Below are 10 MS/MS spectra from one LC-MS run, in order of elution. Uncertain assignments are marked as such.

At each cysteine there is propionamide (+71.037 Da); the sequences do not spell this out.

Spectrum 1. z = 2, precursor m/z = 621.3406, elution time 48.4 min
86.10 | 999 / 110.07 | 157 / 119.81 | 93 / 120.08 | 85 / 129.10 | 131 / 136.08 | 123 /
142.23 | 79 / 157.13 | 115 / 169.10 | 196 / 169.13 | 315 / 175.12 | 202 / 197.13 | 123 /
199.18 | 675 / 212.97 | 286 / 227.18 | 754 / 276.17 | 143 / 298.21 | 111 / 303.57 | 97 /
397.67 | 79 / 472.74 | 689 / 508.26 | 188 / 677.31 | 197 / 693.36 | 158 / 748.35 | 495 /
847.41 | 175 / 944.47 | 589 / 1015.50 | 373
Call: LIAPVAE(+14.02)EETR
Conf.: 0.30
Alternative assignments: LIAPVAEEE(+14.02)TR [0.30]; LIAPVAEE(+14.02)ETR [0.30]
The peaks do not settle the modification site.
Peak identities under the best match:
- 86.10: imm(L/I)
- 169.10: internal AP
- 169.13: internal PV-CO
- 175.12: y1
- 197.13: internal PV
- 199.18: a2
- 227.18: b2
- 276.17: y2
- 298.21: b3
- 472.74: y8++
- 508.26: y9++
- 677.31: y5
- 748.35: y6
- 847.41: y7
- 944.47: y8
- 1015.50: y9

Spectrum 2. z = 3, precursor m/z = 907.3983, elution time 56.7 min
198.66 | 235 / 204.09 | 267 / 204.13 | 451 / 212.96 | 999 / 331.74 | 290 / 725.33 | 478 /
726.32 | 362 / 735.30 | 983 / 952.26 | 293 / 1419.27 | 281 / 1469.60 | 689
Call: EVYEGEVTELTPCETENPM(+15.99)GGYGK at M+1
Conf.: 0.60
Alternative assignments: none of these [0.40]
Peak identities:
- 204.13: y2
- 725.33: y7
- 735.30: y13++
- 1469.60: y13

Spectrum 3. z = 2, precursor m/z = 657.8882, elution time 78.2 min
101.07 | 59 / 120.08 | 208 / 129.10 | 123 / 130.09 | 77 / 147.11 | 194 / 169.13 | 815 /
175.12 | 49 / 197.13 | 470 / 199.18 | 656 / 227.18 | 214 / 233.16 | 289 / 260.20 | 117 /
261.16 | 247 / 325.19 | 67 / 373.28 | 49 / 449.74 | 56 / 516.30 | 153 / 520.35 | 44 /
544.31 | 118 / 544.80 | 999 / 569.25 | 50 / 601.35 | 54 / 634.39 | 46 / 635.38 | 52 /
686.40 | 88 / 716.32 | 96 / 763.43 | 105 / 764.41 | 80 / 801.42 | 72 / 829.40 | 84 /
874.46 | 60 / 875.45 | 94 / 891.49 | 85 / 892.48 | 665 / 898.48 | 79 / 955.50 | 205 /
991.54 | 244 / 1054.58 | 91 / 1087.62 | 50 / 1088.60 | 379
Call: LLPVQEN(+0.98)FLLK
Conf.: 0.80
Alternative assignments: LLPVQ(+0.98)ENFLLK [0.20]
The peaks do not settle the modification site.
Peak identities under the best match:
- 101.07: imm(Q)
- 120.08: imm(F)
- 129.10: y1-H2O
- 130.09: y1-NH3
- 147.11: y1
- 169.13: internal PV-CO
- 197.13: internal PV
- 199.18: a2
- 227.18: b2
- 233.16: internal FL-CO
- 260.20: y2
- 261.16: internal FL
- 325.19: internal PVQ
- 373.28: y3
- 520.35: y4
- 544.80: y9++
- 601.35: y10++
- 635.38: y5
- 716.32: internal PVQEN(+0.98)F
- 764.41: y6
- 874.46: y7-H2O
- 875.45: y7-NH3
- 892.48: y7
- 991.54: y8
- 1088.60: y9

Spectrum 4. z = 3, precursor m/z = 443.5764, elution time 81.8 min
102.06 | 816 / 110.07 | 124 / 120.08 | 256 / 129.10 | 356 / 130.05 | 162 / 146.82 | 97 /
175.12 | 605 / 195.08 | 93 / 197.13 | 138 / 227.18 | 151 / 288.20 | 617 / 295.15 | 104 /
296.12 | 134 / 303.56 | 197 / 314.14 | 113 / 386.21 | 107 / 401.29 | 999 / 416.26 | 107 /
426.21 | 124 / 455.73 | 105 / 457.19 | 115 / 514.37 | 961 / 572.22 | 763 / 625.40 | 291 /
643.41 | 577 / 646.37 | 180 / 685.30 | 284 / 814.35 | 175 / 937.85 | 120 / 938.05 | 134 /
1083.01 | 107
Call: DPTEEIEILLR at M+1
Conf.: 0.99
Peak identities:
- 102.06: imm(E)
- 175.12: y1
- 195.08: b2-H2O
- 227.18: internal IL
- 288.20: y2
- 296.12: b3-H2O
- 314.14: b3
- 401.29: y3
- 457.19: internal PTEE
- 514.37: y4
- 572.22: b5
- 625.40: y5-H2O
- 643.41: y5
- 685.30: b6
- 814.35: b7

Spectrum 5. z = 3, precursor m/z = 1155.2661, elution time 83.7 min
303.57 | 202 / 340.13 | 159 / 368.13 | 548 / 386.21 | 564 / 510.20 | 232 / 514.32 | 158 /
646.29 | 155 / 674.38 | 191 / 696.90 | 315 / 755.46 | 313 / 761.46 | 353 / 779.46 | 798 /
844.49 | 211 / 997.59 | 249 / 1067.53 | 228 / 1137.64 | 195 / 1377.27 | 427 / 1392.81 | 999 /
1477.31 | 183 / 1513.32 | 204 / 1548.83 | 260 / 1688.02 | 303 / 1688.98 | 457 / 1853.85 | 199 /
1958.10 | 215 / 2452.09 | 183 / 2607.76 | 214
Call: M(+15.99)GYAAEAPYDAIHVGAAAPVVPQALIDQLKPGGR at M+1
Conf.: 0.90
Peak identities:
- 340.13: a3
- 368.13: b3
- 386.21: y4
- 510.20: b5
- 514.32: y5
- 646.29: b7-CH4SO
- 696.90: y13++
- 755.46: y7
- 844.49: y16++
- 1377.27: y27++
- 1392.81: y13
- 1477.31: y29++
- 1688.02: y16
- 1958.10: y20

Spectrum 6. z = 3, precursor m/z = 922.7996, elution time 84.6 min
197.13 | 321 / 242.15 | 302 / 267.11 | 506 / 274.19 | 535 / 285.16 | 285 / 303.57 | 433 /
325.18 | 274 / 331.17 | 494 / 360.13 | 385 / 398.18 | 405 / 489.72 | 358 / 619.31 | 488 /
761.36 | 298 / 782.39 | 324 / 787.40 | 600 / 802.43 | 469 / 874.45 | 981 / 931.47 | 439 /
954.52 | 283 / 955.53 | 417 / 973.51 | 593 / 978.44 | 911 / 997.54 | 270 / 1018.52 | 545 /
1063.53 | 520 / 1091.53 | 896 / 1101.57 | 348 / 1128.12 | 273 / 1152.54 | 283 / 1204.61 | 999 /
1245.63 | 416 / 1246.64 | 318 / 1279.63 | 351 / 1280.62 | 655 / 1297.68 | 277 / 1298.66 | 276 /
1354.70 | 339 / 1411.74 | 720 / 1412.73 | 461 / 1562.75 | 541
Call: HEPVGVCGQIIPWNFPLLM(+15.99)QAW(+15.99)K
Conf.: 0.35
Alternative assignments: none of these [0.65]
Peak identities:
- 267.11: b2
- 331.17: y2-H2O
- 360.13: internal CGQ
- 398.18: internal PWN
- 489.72: b9++
- 619.31: b6
- 978.44: b9
- 1018.52: y8
- 1063.53: a10
- 1091.53: b10
- 1101.57: b19-NH3++
- 1204.61: b11
- 1279.63: y10
- 1562.75: y12

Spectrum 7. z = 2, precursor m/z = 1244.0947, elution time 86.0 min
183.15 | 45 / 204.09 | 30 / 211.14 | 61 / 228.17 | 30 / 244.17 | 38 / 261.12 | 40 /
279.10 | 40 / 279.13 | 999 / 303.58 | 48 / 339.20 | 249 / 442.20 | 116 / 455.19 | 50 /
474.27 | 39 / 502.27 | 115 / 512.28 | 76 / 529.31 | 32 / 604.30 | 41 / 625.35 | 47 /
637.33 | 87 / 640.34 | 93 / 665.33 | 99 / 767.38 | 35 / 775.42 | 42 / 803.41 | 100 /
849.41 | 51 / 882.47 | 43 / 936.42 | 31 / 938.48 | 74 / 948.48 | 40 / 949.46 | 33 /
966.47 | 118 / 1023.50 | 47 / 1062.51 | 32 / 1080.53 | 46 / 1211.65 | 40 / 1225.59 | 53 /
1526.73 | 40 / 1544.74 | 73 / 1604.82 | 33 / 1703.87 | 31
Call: VGSIEYFGLGGYPGFPLQYYPY
Conf.: 0.90
Peak identities:
- 183.15: internal PL-CO
- 211.14: internal PL
- 261.12: y2-H2O
- 279.13: y2
- 339.20: b4-H2O
- 442.20: y3
- 455.19: internal QYY
- 502.27: internal PLQY
- 512.28: internal PGFPL
- 640.34: internal PGFPLQ
- 665.33: internal PLQYY
- 948.48: b9-H2O
- 966.47: b9
- 1023.50: b10
- 1062.51: b11-H2O
- 1080.53: b11
- 1225.59: b12-H2O
- 1526.73: b15-H2O
- 1544.74: b15

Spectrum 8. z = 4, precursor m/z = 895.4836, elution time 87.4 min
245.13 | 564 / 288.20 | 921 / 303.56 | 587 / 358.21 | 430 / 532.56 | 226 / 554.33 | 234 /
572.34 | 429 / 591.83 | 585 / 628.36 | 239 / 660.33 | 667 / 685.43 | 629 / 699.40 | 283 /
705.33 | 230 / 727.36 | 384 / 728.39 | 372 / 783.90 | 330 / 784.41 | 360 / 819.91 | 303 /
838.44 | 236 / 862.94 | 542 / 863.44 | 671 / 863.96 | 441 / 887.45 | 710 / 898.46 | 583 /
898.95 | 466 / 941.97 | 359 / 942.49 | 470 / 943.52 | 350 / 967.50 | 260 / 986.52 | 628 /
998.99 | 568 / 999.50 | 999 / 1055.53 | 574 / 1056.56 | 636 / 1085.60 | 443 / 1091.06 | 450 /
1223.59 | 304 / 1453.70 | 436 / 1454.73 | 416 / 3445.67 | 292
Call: LTPFIIQENLNLALNSASAIGCHVVNIGAEDLR at M+2
Conf.: 0.85
Alternative assignments: none of these [0.15]
Peak identities:
- 245.13: internal PF
- 288.20: y2
- 358.21: internal PFI
- 554.33: b5-H2O
- 572.34: b5
- 660.33: y6
- 685.43: b6
- 727.36: y13++
- 783.90: y14++
- 862.94: y16++
- 863.44: y16++ 13C
- 887.45: y8
- 898.46: y17++
- 941.97: y18++
- 986.52: y9
- 998.99: y19++
- 999.50: y19++ 13C
- 1055.53: y20++
- 1056.56: b9
- 1085.60: y10
- 1091.06: y21++
- 1453.70: y13

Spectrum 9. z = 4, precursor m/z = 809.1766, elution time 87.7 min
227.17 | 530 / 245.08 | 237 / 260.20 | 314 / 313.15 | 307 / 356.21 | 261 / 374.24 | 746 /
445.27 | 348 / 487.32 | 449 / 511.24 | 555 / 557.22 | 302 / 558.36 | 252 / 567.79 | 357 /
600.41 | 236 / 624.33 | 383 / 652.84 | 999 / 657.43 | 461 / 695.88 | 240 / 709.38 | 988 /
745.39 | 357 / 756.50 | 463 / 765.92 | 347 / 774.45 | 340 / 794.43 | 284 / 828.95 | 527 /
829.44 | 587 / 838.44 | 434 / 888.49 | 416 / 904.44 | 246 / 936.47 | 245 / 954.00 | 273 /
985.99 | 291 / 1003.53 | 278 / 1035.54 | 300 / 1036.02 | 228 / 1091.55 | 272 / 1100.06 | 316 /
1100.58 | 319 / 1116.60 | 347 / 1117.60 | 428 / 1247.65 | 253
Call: HYLDQLNHILGILGSPSQEDLNCIINLK at M+2
Conf.: 0.95
Peak identities:
- 227.17: internal IL
- 245.08: internal ED
- 260.20: y2
- 313.15: internal PSQ
- 374.24: y3
- 487.32: y4
- 511.24: b8++
- 567.79: b9++
- 600.41: y5
- 624.33: b10++
- 652.84: b11++
- 709.38: b12++
- 765.92: b13++
- 774.45: y6
- 794.43: b14++
- 828.95: b15-H2O++
- 829.44: b15-NH3++
- 888.49: y7
- 1116.60: y9
- 1117.60: y9 13C
- 1247.65: b10

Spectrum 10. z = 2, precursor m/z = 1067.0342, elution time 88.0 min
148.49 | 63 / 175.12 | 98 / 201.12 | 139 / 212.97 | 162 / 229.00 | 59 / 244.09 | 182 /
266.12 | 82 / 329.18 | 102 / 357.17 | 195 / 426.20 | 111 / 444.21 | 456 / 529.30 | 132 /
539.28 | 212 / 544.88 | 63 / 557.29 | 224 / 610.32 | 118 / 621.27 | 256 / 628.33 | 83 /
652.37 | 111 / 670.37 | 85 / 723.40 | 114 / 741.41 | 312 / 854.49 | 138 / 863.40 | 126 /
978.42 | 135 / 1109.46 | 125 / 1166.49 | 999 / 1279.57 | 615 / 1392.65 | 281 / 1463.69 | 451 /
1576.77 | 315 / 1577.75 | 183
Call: SLQDIIAILGMDELSE(+14.02)EDK
Conf.: 0.40
Alternative assignments: SLQDIIAILGMDELSEE(+14.02)DK [0.40]; SLQDIIAILGMDELSEED(+14.02)K [0.05]
The peaks do not settle the modification site.
Peak identities under the best match:
- 201.12: b2
- 244.09: internal QD
- 329.18: b3
- 357.17: internal LQD
- 426.20: b4-H2O
- 444.21: b4
- 539.28: b5-H2O
- 557.29: b5
- 621.27: y5
- 652.37: b6-H2O
- 670.37: b6
- 723.40: b7-H2O
- 741.41: b7
- 854.49: b8
- 863.40: y7
- 978.42: y8
- 1109.46: y9
- 1166.49: y10
- 1279.57: y11
- 1392.65: y12
- 1463.69: y13
- 1576.77: y14

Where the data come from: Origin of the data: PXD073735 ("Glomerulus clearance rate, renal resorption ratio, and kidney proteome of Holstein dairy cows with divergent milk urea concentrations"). Sampled organism(s): Bos taurus. Sample details: strain: German Holstein; material: kidney cortex and medulla; medium: total mixed ration, 15% crude protein. Proteins were subjected to digestion with trypsin. Mass spectrometer: Q Exactive HF.